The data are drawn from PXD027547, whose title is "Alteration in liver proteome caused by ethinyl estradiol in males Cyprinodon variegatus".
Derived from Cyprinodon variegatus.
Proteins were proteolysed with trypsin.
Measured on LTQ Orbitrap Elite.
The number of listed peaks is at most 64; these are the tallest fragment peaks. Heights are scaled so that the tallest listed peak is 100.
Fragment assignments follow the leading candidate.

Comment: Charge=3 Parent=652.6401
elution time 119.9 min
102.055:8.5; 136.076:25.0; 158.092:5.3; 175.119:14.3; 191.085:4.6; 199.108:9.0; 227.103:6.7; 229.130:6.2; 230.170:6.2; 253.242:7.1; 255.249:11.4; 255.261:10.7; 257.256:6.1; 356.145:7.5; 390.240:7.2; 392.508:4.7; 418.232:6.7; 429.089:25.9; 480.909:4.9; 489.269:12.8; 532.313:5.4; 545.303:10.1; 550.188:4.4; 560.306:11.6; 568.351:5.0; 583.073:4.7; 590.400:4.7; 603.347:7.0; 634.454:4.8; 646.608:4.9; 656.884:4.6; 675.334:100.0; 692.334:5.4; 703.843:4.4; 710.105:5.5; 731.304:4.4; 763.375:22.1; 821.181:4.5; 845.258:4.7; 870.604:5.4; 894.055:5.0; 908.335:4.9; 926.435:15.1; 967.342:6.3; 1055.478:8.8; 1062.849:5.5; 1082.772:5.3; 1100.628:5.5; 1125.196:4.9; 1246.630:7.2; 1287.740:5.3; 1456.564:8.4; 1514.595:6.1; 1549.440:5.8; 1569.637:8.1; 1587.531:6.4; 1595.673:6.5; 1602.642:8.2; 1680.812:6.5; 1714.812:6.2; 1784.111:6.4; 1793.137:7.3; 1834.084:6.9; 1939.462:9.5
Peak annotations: y1 = 175.119, y5 = 545.303, y7 = 763.375, y8 = 926.435, y9 = 1055.478, b2 = 418.232, b3 = 489.269, b4 = 560.306, b5 = 675.334, y1-NH3 = 158.092, y2-NH3 = 229.130, a2 = 390.240, a4 = 532.313, internal PE-CO = 199.108, internal PE = 227.103, internal PEE = 356.145, imm(E) = 102.055, imm(Y) = 136.076, cleaved tag = 230.170
Candidate: [+229.1629]-GMAADPEEYSMGELAR [99%]
Modifications: a TMT 6/10/11-plex tag on the N-terminus; Formula: C79[13C]4H131N20[15N]O29S2; Error: +0.9 ppm; Bond coverage: 9 of 15; Protein: NADPH--cytochrome P450 reductase (POR, A0A3Q2CN51); Residues: 109-124; Observed mass: 1954.898 Da; Order not shown by the fragments: G1-M2, P6-E7, S10-M11, G12-A15